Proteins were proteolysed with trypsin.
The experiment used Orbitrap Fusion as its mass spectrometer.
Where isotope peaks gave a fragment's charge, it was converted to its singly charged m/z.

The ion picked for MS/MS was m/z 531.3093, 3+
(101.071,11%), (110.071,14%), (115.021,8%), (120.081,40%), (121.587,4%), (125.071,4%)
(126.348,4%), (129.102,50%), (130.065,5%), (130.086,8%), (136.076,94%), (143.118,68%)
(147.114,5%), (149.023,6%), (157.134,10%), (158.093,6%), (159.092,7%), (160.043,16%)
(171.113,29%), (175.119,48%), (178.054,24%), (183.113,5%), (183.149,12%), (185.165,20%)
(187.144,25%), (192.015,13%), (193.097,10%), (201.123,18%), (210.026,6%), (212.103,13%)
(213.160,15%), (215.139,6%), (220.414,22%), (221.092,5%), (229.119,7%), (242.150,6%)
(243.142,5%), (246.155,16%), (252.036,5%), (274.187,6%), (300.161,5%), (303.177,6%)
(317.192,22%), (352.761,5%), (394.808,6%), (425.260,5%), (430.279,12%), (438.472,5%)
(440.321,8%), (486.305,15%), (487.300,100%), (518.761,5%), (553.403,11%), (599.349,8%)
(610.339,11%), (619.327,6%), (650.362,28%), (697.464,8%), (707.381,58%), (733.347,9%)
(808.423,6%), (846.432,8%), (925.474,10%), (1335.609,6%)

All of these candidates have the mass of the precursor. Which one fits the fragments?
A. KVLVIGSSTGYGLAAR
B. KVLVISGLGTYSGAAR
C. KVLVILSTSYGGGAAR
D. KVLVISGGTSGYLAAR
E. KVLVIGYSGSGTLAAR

Answer: A
Matches (b and y ions) = 11 for A, 6 for B, 5 for C, 8 for D and 6 for E.

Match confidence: high
Labelled peaks:
487.300 → y5
136.076 → imm. Y
143.118 → IG-CO internal
707.381 → y7
175.119 → y1
171.113 → IG internal
650.362 → y6
317.192 → y3
185.165 → VL-CO internal
246.155 → y2
213.160 → VL internal
430.279 → y4
553.403 → b5
193.097 → GY-CO internal
697.464 → b7
440.321 → b4
158.093 → y1-NH3
242.150 → GLA internal
808.423 → y8
221.092 → GY internal
300.161 → y3-NH3